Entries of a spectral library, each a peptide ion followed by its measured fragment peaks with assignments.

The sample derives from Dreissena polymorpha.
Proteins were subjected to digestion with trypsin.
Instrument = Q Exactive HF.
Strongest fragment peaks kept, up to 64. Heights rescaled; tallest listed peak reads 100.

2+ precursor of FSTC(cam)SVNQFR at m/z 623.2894
| 86.097 | 55 |
| 101.071 | 15 | <immonium Q>
| 101.107 | 4 |
| 102.056 | 5 |
| 104.054 | 4 |
| 110.072 | 64 |
| 119.082 | 12 |
| 120.081 | 100 | <immonium F>
| 127.087 | 4 |
| 129.066 | 6 |
| 129.102 | 85 |
| 130.087 | 12 |
| 131.081 | 5 |
| 133.043 | 13 | <immonium C(cam)>
| 136.076 | 33 |
| 147.113 | 18 |
| 157.061 | 4 |
| 158.092 | 5 | <y1-NH3>
| 159.077 | 5 |
| 159.091 | 5 |
| 162.091 | 4 |
| 169.096 | 6 |
| 169.134 | 4 |
| 173.129 | 4 |
| 175.119 | 41 | <y1>
| 189.103 | 5 |
| 201.122 | 4 |
| 207.113 | 22 | <a2>
| 212.139 | 4 |
| 213.709 | 11 |
| 217.098 | 7 | <b2-H2O>
| 220.074 | 4 |
| 226.154 | 4 |
| 228.135 | 18 |
| 230.059 | 4 |
| 235.108 | 5 | <b2>
| 240.097 | 5 |
| 248.070 | 6 |
| 262.085 | 4 |
| 295.101 | 4 |
| 318.145 | 5 | <b3-H2O>
| 322.186 | 5 | <y2>
| 368.161 | 4 |
| 450.252 | 4 | <y3>
| 471.723 | 17 |
| 508.287 | 5 |
| 536.240 | 5 |
| 547.259 | 4 | <y4-NH3>
| 550.241 | 4 |
| 559.244 | 18 |
| 564.289 | 20 | <y4>
| 614.784 | 7 | <precursor-NH3^2>
| 620.302 | 4 |
| 663.358 | 17 | <y5>
| 721.348 | 5 |
| 750.385 | 45 | <y6>
| 834.428 | 5 |
| 887.450 | 28 |
| 905.482 | 10 |
| 910.424 | 25 | <y7>
| 985.542 | 4 |
| 1011.464 | 22 | <y8>
| 1086.514 | 4 |
| 1098.510 | 10 | <y9>
Reliability: 0.99

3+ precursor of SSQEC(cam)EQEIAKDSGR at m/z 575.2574
| 129.066 | 44 |
| 129.102 | 45 |
| 133.043 | 23 | <immonium C(cam)>
| 147.077 | 50 | <a2>
| 147.113 | 6 |
| 157.061 | 19 | <b2-H2O>
| 169.097 | 7 |
| 173.092 | 6 |
| 174.087 | 16 |
| 175.071 | 22 | <b2>
| 175.119 | 8 | <y1>
| 181.061 | 13 |
| 201.124 | 8 |
| 202.082 | 15 |
| 213.772 | 8 |
| 213.796 | 13 |
| 216.098 | 17 | <internal-SQ>
| 230.114 | 7 | <internal-QE-CO>
| 232.141 | 8 | <y2>
| 240.097 | 24 | <internal-QE-H2O>
| 241.082 | 17 |
| 244.075 | 7 |
| 258.109 | 30 | <internal-QE>
| 272.069 | 15 | <internal-EC(cam)-H2O>
| 281.648 | 7 | <y5^2>
| 285.120 | 16 | <b3-H2O>
| 290.081 | 23 | <internal-EC(cam)>
| 310.104 | 7 |
| 317.170 | 15 | <y6^2>
| 319.172 | 72 | <y3>
| 352.114 | 6 |
| 369.142 | 7 |
| 373.713 | 7 | <y7^2>
| 401.112 | 25 |
| 418.137 | 14 | <internal-QEC(cam)>
| 434.199 | 60 | <y4>
| 438.233 | 6 | <y8^2>
| 493.256 | 15 | <y9-H2O^2>
| 493.751 | 27 | <y9-NH3^2>
| 502.262 | 7 | <y9^2>
| 511.566 | 15 |
| 530.160 | 8 |
| 547.183 | 14 | <internal-QEC(cam)E>
| 557.779 | 15 | <y10-H2O^2>
| 562.294 | 42 | <y5>
| 566.783 | 17 | <y10^2>
| 633.331 | 100 | <y6>
| 646.798 | 38 | <y11^2>
| 650.356 | 14 |
| 658.218 | 7 |
| 702.309 | 7 | <y12-H2O^2>
| 711.327 | 26 |
| 721.381 | 16 |
| 746.417 | 43 | <y7>
| 766.837 | 18 | <y13-NH3^2>
| 780.332 | 15 |
| 787.252 | 6 |
| 836.414 | 6 |
| 875.459 | 38 | <y8>
| 886.453 | 9 |
| 986.499 | 6 | <y9-NH3>
| 1003.519 | 26 | <y9>
| 1132.557 | 6 | <y10>
| 1133.569 | 6 | <y10+i>
Reliability: 0.99

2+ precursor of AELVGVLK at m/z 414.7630
| 70.066 | 11 |
| 72.081 | 26 | <immonium V>
| 73.047 | 3 |
| 84.045 | 5 | <immonium E-H2O>
| 84.081 | 18 | <immonium K-NH3>
| 86.097 | 76 | <immonium L/I>
| 91.058 | 14 |
| 102.055 | 39 | <immonium E>
| 110.060 | 3 |
| 120.081 | 16 |
| 127.086 | 3 |
| 129.102 | 34 | <y1-H2O>
| 130.087 | 16 | <y1-NH3>
| 136.076 | 9 |
| 138.056 | 3 |
| 147.113 | 30 | <y1>
| 155.081 | 23 |
| 157.098 | 5 | <internal-VG>
| 173.092 | 100 | <a2>
| 185.164 | 20 | <internal-LV-CO>
| 201.087 | 71 | <b2>
| 211.144 | 4 |
| 213.159 | 16 | <internal-LV>
| 242.187 | 5 | <y2-H2O>
| 246.181 | 4 |
| 256.165 | 16 | <internal-VGV>
| 260.196 | 36 | <y2>
| 270.181 | 22 | <internal-LVG>
| 314.170 | 9 | <b3>
| 317.217 | 3 |
| 341.255 | 22 | <y3-H2O>
| 344.976 | 26 |
| 359.267 | 4 | <y3>
| 369.249 | 13 | <internal-LVGV>
| 515.353 | 27 | <y5>
| 628.442 | 31 | <y6>
| 757.487 | 3 | <y7>
Reliability: 0.99

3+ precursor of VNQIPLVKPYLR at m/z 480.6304
| 110.071 | 10 |
| 120.081 | 59 |
| 127.086 | 4 |
| 129.102 | 51 |
| 130.086 | 6 |
| 132.077 | 13 |
| 136.076 | 60 | <immonium Y>
| 147.113 | 20 |
| 169.097 | 14 |
| 169.134 | 4 |
| 173.128 | 24 |
| 175.119 | 21 | <y1>
| 181.097 | 11 |
| 183.149 | 33 |
| 185.129 | 5 |
| 186.123 | 4 | <a2>
| 187.143 | 5 |
| 191.118 | 37 |
| 196.145 | 6 |
| 197.091 | 5 | <b2-NH3>
| 197.128 | 10 |
| 199.107 | 10 |
| 199.180 | 26 |
| 201.122 | 22 |
| 211.144 | 45 |
| 214.118 | 16 | <b2>
| 214.155 | 20 |
| 214.246 | 11 |
| 226.082 | 12 |
| 227.175 | 4 |
| 228.170 | 11 |
| 234.144 | 13 |
| 243.108 | 41 |
| 251.101 | 4 |
| 263.103 | 18 |
| 272.171 | 5 |
| 279.097 | 5 |
| 280.128 | 18 |
| 280.161 | 5 |
| 291.166 | 5 |
| 294.180 | 5 |
| 310.211 | 12 | <internal-PLV>
| 316.149 | 6 |
| 325.152 | 5 | <b3-NH3>
| 342.177 | 6 | <b3>
| 356.191 | 11 | <internal-NQI>
| 371.229 | 31 |
| 393.213 | 6 |
| 444.280 | 35 |
| 456.292 | 14 |
| 493.314 | 71 | <y8^2>
| 531.293 | 5 | <y4-NH3>
| 533.292 | 5 |
| 548.319 | 67 | <y4>
| 616.371 | 9 |
| 644.398 | 12 |
| 654.386 | 4 |
| 670.420 | 4 |
| 676.412 | 30 | <y5>
| 733.409 | 22 |
| 741.451 | 22 |
| 775.478 | 38 | <y6>
| 888.564 | 11 | <y7>
| 985.618 | 100 | <y8>
Reliability: 0.99

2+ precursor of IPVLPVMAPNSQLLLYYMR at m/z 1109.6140
| 169.134 | 24 | <internal-PV-CO>
| 175.119 | 4 | <y1>
| 183.149 | 11 | <a2>
| 197.129 | 50 | <internal-PV>
| 199.181 | 2 | <internal-LL-CO>
| 204.086 | 2 |
| 211.144 | 36 | <b2>
| 227.176 | 2 | <internal-LL>
| 268.165 | 2 |
| 282.216 | 4 | <a3>
| 292.202 | 8 | <b3-H2O>
| 306.160 | 2 | <y2>
| 310.212 | 95 | <b3>
| 328.169 | 16 | <internal-PVM>
| 371.211 | 3 |
| 395.302 | 18 | <a4>
| 399.206 | 16 | <internal-PVMA>
| 407.267 | 3 | <internal-PVLP>
| 423.297 | 22 | <b4>
| 427.194 | 2 | <internal-PNSQ>
| 441.253 | 4 | <internal-LPVM>
| 461.314 | 2 |
| 469.224 | 6 | <y3>
| 478.342 | 2 |
| 484.296 | 2 |
| 506.336 | 3 | <internal-PVLPV>
| 512.290 | 7 |
| 520.351 | 2 | <b5>
| 591.426 | 2 | <a6>
| 609.346 | 2 |
| 619.420 | 3 | <b6>
| 632.285 | 8 | <y4>
| 637.375 | 4 | <internal-PVLPVM>
| 699.371 | 3 | <y11^2>
| 708.414 | 5 |
| 745.368 | 5 | <y5>
| 750.457 | 2 | <b7>
| 766.445 | 2 |
| 821.499 | 2 | <b8>
| 858.458 | 5 | <y6>
| 898.470 | 3 | <y15^2>
| 938.484 | 2 |
| 955.007 | 2 | <y16^2>
| 971.534 | 5 | <y7>
| 972.549 | 2 |
| 1099.604 | 2 | <y8>
| 1126.594 | 3 |
| 1127.573 | 2 |
| 1164.646 | 2 |
| 1186.633 | 4 | <y9>
| 1300.672 | 3 | <y10>
| 1368.717 | 2 |
| 1380.710 | 2 | <y11-NH3>
| 1397.725 | 75 | <y11>
| 1451.750 | 2 | <y12-NH3>
| 1468.763 | 30 | <y12>
| 1491.782 | 2 |
| 1599.802 | 26 | <y13>
| 1698.865 | 7 | <y14>
| 1778.912 | 3 | <y15-NH3>
| 1779.881 | 3 |
| 1795.935 | 100 | <y15>
| 1909.021 | 6 | <y16>
| 2008.089 | 5 | <y17>
Reliability: 0.99

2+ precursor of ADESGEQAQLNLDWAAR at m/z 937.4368
| 129.103 | 26 |
| 136.076 | 47 |
| 138.055 | 26 |
| 141.066 | 8 |
| 150.499 | 8 |
| 159.077 | 16 | <a2>
| 159.091 | 30 | <immonium W>
| 168.065 | 10 |
| 175.119 | 39 | <y1>
| 183.149 | 15 |
| 187.071 | 44 | <b2>
| 204.086 | 26 |
| 211.144 | 16 |
| 217.080 | 10 | <internal-ES>
| 226.121 | 20 |
| 245.074 | 9 | <internal-DE>
| 246.127 | 16 |
| 246.155 | 15 | <y2>
| 274.104 | 9 | <internal-ESG>
| 275.079 | 11 |
| 311.132 | 8 |
| 316.113 | 9 | <b3>
| 317.192 | 38 | <y3>
| 327.168 | 8 |
| 328.223 | 15 |
| 335.134 | 11 |
| 385.134 | 14 | <b4-H2O>
| 503.274 | 100 | <y4>
| 618.296 | 35 | <y5>
| 632.336 | 38 |
| 731.378 | 12 | <y6>
| 788.300 | 9 | <b8>
| 845.426 | 85 | <y7>
| 862.420 | 10 |
| 904.411 | 9 |
| 958.513 | 81 | <y8>
| 1002.400 | 9 |
| 1056.499 | 15 |
| 1069.541 | 29 | <y9-NH3>
| 1086.564 | 90 | <y9>
| 1157.603 | 100 | <y10>
| 1158.625 | 46 |
| 1268.644 | 15 | <y11-NH3>
| 1270.602 | 14 |
| 1285.661 | 51 | <y11>
| 1471.743 | 26 | <y13>
Reliability: 0.99